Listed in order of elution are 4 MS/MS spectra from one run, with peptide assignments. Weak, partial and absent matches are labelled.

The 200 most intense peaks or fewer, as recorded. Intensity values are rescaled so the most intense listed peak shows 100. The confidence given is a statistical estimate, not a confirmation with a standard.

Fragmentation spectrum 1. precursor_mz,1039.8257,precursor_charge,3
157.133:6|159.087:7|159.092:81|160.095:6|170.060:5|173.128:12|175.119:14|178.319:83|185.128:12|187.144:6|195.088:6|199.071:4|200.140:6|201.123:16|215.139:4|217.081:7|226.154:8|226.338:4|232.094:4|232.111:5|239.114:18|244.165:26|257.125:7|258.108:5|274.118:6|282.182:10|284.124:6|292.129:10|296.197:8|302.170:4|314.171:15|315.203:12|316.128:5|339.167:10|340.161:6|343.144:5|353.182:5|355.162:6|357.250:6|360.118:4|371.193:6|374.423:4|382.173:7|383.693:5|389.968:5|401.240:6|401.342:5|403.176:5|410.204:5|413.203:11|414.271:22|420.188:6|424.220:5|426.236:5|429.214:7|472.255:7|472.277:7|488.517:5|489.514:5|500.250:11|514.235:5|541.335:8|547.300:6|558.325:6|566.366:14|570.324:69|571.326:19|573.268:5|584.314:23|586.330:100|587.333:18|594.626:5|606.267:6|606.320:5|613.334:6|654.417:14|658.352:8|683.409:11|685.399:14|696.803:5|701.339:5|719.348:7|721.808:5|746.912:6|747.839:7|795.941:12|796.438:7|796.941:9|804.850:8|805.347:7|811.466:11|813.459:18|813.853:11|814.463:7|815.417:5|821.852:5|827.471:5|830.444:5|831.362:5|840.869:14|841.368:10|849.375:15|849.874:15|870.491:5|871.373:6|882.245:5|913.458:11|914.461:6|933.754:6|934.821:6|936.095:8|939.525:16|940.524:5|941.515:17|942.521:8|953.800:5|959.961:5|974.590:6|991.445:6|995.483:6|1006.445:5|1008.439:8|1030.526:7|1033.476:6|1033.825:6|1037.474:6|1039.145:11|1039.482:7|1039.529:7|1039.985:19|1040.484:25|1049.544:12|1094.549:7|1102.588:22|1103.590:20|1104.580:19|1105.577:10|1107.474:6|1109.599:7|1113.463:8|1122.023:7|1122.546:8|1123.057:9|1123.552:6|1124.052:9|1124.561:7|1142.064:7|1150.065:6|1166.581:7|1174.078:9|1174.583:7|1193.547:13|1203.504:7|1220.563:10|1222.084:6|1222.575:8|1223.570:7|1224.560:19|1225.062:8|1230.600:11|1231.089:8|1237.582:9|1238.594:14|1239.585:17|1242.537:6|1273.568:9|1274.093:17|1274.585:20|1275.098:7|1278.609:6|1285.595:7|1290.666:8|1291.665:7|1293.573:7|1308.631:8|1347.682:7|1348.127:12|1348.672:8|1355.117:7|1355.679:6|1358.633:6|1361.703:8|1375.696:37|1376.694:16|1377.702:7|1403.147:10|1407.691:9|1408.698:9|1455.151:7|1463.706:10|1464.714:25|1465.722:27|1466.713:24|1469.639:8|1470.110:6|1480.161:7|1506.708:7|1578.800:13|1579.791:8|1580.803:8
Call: VTISC[Carbamidomethyl]SGSSSNIGNN[Deamidated]YVSWYQQLPGTAPK selected as M+1 (0.45); alternatively VTISC[Carbamidomethyl]SGSSSNIGN[Deamidated]NYVSWYQQLPGTAPK selected as M+1 (0.30); alternatively VTISC[Carbamidomethyl]SGSSSNIGN[Deamidated]N[Deamidated]YVSWYQQLPGTAPK (0.15); alternatively anything else (0.10)
Deamidation and a 13C precursor both add about 1 Da.
Protein's organism: Homo sapiens
Measured neutral mass: 3116.455 Da (M+1 peak)
Peak annotations, assuming the first:
159.092 → imm W
570.324 → y6
1375.696 → y12
244.165 → y2
1102.588 → y10
1103.590 → y10 iso1
571.326 → y6 iso1
939.525 → y9
1376.694 → y12 iso1
201.123 → b2
1193.547 → b12
315.203 → y3
173.128 → a2
683.409 → y7
811.466 → y8
226.154 → y2-18
296.197 → b3-18
1377.702 → y12 iso2
420.188 → YQQ internal
401.240 → b4
160.095 → imm W iso1
606.267 → WYQQ internal
1278.609 → y24^2+
1033.825 → prec-17^3+
940.524 → y9 iso1
424.220 → PGTAP internal
302.170 → TIS internal
232.094 → SGS internal

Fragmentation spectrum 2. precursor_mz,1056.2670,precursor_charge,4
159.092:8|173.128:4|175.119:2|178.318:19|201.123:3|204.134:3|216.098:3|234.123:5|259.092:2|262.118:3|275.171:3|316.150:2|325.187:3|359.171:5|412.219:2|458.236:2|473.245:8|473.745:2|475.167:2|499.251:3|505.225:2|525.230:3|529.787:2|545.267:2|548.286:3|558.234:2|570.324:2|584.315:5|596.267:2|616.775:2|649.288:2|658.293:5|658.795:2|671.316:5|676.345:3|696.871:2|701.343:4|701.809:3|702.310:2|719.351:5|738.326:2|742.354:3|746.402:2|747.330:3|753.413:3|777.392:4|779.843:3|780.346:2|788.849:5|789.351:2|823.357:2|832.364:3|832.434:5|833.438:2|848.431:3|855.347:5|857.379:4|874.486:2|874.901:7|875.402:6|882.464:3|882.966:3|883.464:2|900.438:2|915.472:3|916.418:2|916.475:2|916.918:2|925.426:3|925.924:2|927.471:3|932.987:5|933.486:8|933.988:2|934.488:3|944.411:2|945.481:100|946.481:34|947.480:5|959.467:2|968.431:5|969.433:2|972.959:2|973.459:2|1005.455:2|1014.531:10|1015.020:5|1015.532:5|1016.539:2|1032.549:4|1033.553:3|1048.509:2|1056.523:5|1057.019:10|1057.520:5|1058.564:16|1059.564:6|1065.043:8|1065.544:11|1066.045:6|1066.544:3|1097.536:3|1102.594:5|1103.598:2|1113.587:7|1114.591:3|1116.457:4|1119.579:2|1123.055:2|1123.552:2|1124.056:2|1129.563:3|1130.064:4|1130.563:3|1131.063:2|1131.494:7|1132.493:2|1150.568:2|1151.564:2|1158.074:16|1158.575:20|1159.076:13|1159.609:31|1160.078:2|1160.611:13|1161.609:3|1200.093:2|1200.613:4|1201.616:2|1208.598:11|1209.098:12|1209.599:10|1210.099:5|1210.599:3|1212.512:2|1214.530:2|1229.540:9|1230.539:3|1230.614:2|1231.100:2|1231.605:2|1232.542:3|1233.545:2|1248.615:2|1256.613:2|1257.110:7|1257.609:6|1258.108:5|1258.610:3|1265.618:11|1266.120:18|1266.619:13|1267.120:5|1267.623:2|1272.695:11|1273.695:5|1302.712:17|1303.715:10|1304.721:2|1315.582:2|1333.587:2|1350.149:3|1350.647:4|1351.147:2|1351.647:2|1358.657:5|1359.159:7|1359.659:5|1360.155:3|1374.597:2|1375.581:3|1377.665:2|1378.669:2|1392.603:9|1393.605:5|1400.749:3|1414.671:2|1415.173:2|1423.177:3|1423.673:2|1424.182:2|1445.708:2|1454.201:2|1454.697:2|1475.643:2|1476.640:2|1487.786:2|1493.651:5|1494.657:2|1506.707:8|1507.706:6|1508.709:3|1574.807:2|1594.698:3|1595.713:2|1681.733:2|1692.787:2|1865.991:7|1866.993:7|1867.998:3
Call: YFAHSILTVSEEEWNTGQTYTC[Propionamide]VVAHEALPNRVTER (0.70); alternatively anything else (0.30)
Measured neutral mass: 4221.039 Da
Peak annotations:
1158.575 → y20^2+ iso1
1266.120 → y22^2+ iso1
1158.074 → y20^2+
1266.619 → y22^2+ iso2
1159.076 → y20^2+ iso2
1209.098 → y21^2+ iso1
1208.598 → y21^2+
1265.618 → y22^2+
1014.531 → b9-18
1209.599 → y21^2+ iso2
1229.540 → b21^2+
933.486 → b8
1506.707 → b13
159.092 → imm W
1257.110 → y22-17^2+
1865.991 → y16
1359.159 → y23^2+ iso1
1866.993 → y16 iso1
1257.609 → y22-17^2+ iso1
1507.706 → b13 iso1
1358.657 → y23^2+
1015.020 → y17^2+
1267.120 → y22^2+ iso3
1359.659 → y23^2+ iso2
1015.532 → b9-18 iso1
832.434 → b7
584.315 → y10-17^2+
719.351 → b6
1258.108 → y22-17^2+ iso2
1210.099 → y21^2+ iso3
1350.647 → y23-17^2+ iso1
1032.549 → b9
1130.064 → y19^2+ iso1
701.343 → b6-18
1129.563 → y19^2+
915.472 → b8-18
1423.177 → y24^2+
1130.563 → y19^2+ iso2
1350.149 → y23-17^2+
1033.553 → b9 iso1
1508.709 → b13 iso2
1360.155 → y23^2+ iso3
325.187 → LPN internal
934.488 → b8 iso1
1258.610 → y22-17^2+ iso3
1867.998 → y16 iso2
1351.147 → y23-17^2+ iso2
1377.665 → b12
1230.614 → b11-18
1131.063 → y19^2+ iso3
458.236 → b8-18^2+
1256.613 → y22-18^2+
746.402 → y13^2+
1378.669 → b12 iso1
833.438 → b7 iso1
1424.182 → y24^2+ iso2
1351.647 → y23-17^2+ iso3
1423.673 → y24^2+ iso1
1414.671 → y24-17^2+
475.167 → SEEE internal
1200.093 → y21-17^2+
1248.615 → b11
1119.579 → b10
696.871 → y12^2+
175.119 → y1
1692.787 → b14
316.150 → VSE internal
1415.173 → y24-17^2+ iso1
1016.539 → b9-18 iso2
916.475 → b8-18 iso1

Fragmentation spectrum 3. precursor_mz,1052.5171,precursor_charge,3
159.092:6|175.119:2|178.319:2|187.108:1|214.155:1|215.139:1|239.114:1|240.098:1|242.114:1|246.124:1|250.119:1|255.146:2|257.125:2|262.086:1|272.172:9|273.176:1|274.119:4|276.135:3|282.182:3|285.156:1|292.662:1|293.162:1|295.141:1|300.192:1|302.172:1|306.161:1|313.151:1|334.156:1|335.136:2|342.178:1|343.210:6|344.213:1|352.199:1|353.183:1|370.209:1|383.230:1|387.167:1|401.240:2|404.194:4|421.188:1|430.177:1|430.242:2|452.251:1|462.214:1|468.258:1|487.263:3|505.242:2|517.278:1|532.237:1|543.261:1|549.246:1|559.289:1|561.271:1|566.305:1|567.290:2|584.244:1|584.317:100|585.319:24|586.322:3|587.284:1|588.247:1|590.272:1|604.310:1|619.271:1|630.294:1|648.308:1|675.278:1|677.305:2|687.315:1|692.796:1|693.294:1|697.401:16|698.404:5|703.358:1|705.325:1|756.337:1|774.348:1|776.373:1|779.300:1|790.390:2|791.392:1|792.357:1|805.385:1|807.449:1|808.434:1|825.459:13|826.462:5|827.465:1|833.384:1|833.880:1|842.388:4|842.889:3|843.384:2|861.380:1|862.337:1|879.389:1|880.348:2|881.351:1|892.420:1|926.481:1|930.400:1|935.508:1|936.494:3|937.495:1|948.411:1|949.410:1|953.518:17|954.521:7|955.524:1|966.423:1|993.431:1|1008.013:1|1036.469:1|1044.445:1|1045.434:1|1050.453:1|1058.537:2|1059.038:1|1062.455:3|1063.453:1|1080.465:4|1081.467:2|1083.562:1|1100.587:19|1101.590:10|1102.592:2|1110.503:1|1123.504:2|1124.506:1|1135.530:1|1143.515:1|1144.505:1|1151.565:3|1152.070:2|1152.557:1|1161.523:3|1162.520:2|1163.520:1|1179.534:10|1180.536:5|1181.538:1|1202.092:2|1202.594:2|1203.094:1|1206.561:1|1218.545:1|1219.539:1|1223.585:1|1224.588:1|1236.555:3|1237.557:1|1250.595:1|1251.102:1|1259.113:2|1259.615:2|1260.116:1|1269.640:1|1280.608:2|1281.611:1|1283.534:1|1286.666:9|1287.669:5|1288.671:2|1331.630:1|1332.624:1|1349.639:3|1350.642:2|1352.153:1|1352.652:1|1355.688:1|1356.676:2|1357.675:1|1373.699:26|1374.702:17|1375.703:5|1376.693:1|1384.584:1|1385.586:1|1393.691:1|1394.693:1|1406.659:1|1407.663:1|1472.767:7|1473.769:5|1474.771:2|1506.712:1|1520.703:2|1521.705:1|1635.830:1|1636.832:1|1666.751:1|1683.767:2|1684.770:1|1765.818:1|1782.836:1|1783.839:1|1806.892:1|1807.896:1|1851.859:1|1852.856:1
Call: GLVRETFAW[Oxidation]C[Carbamidomethyl]HFYWYLTNEGIAHLR (0.30); alternatively anything else (0.70)
Measured neutral mass: 3154.529 Da
Peak annotations:
1286.666 → y11
1472.767 → y12
159.092 → imm W
1473.769 → y12 iso1
1287.669 → y11 iso1
842.388 → b13^2+
842.889 → b13^2+ iso1
1236.555 → b19-18^2+
1474.771 → y12 iso2
175.119 → y1
1058.537 → b9-18
843.384 → b13^2+ iso2
1520.703 → b12
1683.767 → b13
1288.671 → y11 iso2
1635.830 → y13
1684.770 → b13 iso1
1250.595 → y19^2+
1219.539 → b10-17
1521.705 → b12 iso1
1636.832 → y13 iso1
1851.859 → b14-18
1852.856 → b14-18 iso1
1666.751 → b13-17
833.384 → b13-18^2+
687.315 → b11^2+
833.880 → b13-18^2+ iso1
1269.640 → y11-17
1251.102 → y19^2+ iso1

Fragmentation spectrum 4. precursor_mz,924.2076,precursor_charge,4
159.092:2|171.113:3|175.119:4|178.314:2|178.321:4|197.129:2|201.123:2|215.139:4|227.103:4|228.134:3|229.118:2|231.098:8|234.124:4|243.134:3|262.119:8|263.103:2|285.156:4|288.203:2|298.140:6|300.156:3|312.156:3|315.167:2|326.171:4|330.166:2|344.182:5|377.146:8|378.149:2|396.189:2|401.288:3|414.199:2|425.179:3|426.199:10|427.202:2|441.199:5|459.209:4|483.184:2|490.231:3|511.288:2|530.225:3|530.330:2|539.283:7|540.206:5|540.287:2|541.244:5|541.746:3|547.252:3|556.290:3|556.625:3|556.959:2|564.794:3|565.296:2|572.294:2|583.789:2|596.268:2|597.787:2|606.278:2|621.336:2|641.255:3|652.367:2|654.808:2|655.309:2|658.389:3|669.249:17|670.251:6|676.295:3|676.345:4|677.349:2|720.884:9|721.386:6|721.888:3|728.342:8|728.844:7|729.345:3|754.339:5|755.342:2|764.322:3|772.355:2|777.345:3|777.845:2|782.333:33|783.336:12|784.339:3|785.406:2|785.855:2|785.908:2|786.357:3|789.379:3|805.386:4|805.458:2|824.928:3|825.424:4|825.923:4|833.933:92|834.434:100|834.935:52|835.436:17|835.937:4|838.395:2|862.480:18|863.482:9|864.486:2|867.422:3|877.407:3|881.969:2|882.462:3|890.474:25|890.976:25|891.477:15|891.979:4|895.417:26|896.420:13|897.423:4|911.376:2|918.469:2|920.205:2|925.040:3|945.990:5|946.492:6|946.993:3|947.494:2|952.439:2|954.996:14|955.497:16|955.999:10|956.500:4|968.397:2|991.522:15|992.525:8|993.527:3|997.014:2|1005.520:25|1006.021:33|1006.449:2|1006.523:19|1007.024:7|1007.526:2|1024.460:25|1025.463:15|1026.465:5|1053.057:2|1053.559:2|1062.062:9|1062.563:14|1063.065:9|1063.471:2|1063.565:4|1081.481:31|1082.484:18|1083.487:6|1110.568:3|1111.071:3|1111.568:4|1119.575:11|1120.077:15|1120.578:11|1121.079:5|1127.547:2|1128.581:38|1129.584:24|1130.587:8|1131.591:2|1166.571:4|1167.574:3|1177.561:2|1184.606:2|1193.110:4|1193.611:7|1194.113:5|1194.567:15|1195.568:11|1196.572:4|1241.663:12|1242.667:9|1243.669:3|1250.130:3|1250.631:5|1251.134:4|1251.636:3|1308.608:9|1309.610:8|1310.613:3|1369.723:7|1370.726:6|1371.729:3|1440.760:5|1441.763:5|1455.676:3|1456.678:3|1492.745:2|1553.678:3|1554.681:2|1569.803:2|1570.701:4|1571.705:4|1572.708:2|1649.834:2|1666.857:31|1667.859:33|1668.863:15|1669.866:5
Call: ADTHDEILEGLNFN[Deamidated]LTEIPEAQIHEGFQELLR selected as M+1 (0.90)
Protein's organism: Homo sapiens
Measured neutral mass: 3692.801 Da (M+1 peak)
Stretches of unproven order: A1-H4
Peak annotations:
834.434 → y14^2+ iso1
833.933 → y14^2+
834.935 → y14^2+ iso2
1128.581 → y9
782.333 → b7
1006.021 → y17^2+ iso1
1667.859 → y14 iso1
1666.857 → y14
1081.481 → b10
895.417 → b8
890.976 → y15^2+ iso1
890.474 → y15^2+
1024.460 → b9
1005.520 → y17^2+
1129.584 → y9 iso1
1006.523 → y17^2+ iso2
1082.484 → b10 iso1
862.480 → y7
835.436 → y14^2+ iso3
669.249 → b6
955.497 → y16^2+ iso1
991.522 → y8
1668.863 → y14 iso2
1194.567 → b11
1120.077 → y19^2+ iso1
891.477 → y15^2+ iso2
1025.463 → b9 iso1
954.996 → y16^2+
1062.563 → y18^2+ iso1
896.420 → b8 iso1
1241.663 → y10
783.336 → b7 iso1
1119.575 → y19^2+
1195.568 → b11 iso1
1120.578 → y19^2+ iso2
426.199 → PEAQ internal
955.999 → y16^2+ iso2
1242.667 → y10 iso1
1063.065 → y18^2+ iso2
1308.608 → b12
720.884 → y12^2+
1062.062 → y18^2+
863.482 → y7 iso1
1130.587 → y9 iso2
728.342 → b13^2+
1309.610 → b12 iso1
231.098 → TE internal
377.146 → NFN[Deamidated] internal
992.525 → y8 iso1
262.119 → NF internal
539.283 → PEAQI internal
1007.024 → y17^2+ iso3
1369.723 → y11
1193.611 → y20^2+ iso1
728.844 → b13^2+ iso1
721.386 → y12^2+ iso1
1083.487 → b10 iso2
670.251 → b6 iso1
946.492 → y16-18^2+ iso1
1370.726 → y11 iso1
298.140 → PEA internal
1440.760 → y12
754.339 → a7
540.206 → b5
1669.866 → y14 iso3
1194.113 → y20^2+ iso2
1250.631 → y21^2+ iso1
945.990 → y16-18^2+
1026.465 → b9 iso2
1121.079 → y19^2+ iso3
344.182 → LTE internal
541.244 → b10^2+
1441.763 → y12 iso1
825.424 → y14-17^2+
1571.705 → b14 iso1
891.979 → y15^2+ iso3
1251.134 → y21^2+ iso2
234.124 → NF-28 internal
956.500 → y16^2+ iso3
1570.701 → b14
175.119 → y1
285.156 → GLN internal
227.103 → PE internal
1193.110 → y20^2+
1063.565 → y18^2+ iso3
326.171 → LTE-18 internal
1166.571 → a11
825.923 → y14-17^2+ iso1
459.209 → N[Deamidated]LTE internal
897.423 → b8 iso2
1111.568 → y9-18 iso1
215.139 → LT internal
676.345 → PEAQIH internal
1196.572 → b11 iso2
721.888 → y12^2+ iso2
1243.669 → y10 iso2
243.134 → EI internal
401.288 → y3
786.357 → b14^2+ iso1
784.339 → b7 iso2
777.345 → b14-17^2+
300.156 → LEG internal
564.794 → y9^2+
946.993 → y16-18^2+ iso2
312.156 → N[Deamidated]LT-18 internal
425.179 → b4
641.255 → a6
729.345 → b13^2+ iso2
1310.613 → b12 iso2
228.134 → LN internal
556.625 → y14^3+ iso1
1110.568 → y9-18
1455.676 → b13
877.407 → b8-18
764.322 → b7-18
993.527 → y8 iso2
490.231 → LNFN[Deamidated] internal
556.290 → y14^3+
658.389 → y5
1553.678 → b14-17
1456.678 → b13 iso1
1167.574 → a11 iso1
541.746 → b10^2+ iso1
824.928 → y14-18^2+
1250.130 → y21^2+
1371.729 → y11 iso2
171.113 → GL internal
1251.636 → y21^2+ iso3
867.422 → a8
785.406 → y13^2+
540.287 → PEAQI internal iso1
263.103 → FN[Deamidated] internal
201.123 → N[Deamidated]L-28 internal
1053.559 → y18-18^2+ iso1
1554.681 → b14-17 iso1
197.129 → LT-18 internal
805.458 → y6
785.855 → b14^2+
1569.803 → y13
654.808 → b12^2+
864.486 → y7 iso2
777.845 → b14-17^2+ iso1
1572.708 → b14 iso2
229.118 → N[Deamidated]L internal
530.330 → y4
1006.449 → b9-18
427.202 → PEAQ internal iso1
414.199 → EGLN internal
483.184 → THDE internal
677.349 → PEAQIH internal iso1
997.014 → y17-17^2+
330.166 → N[Deamidated]LT internal
881.969 → y15-17^2+
1184.606 → y20-17^2+
288.203 → y2
785.908 → y13^2+ iso1
597.787 → b11^2+
1131.591 → y9 iso3
755.342 → a7 iso1
565.296 → y9^2+ iso1
1649.834 → y14-17
378.149 → NFN[Deamidated] internal iso1
621.336 → y10^2+
655.309 → b12^2+ iso1
947.494 → y16-18^2+ iso3
1053.057 → y18-18^2+
1063.471 → b10-18
556.959 → y14^3+ iso2

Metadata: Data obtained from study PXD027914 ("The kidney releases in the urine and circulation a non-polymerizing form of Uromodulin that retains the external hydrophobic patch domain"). The material is from Homo sapiens. Immunoprecipitation with anti-THP+EHP antibody; urea denaturation, TCEP reduction, chloroacetamide alkylation, PNGase F deglycosylation, trypsin/LysC or chymotrypsin digestion, C18 cleanup; Orbitrap Fusion Lumos (CID or EThcD) or Exploris 480 with FAIMS. Conditions of this sample: method: Orbitrap Fusion Lumos, trypsin digest, EThcD. Proteins were cut into peptides with trypsin. Fragmentation mode: HCD.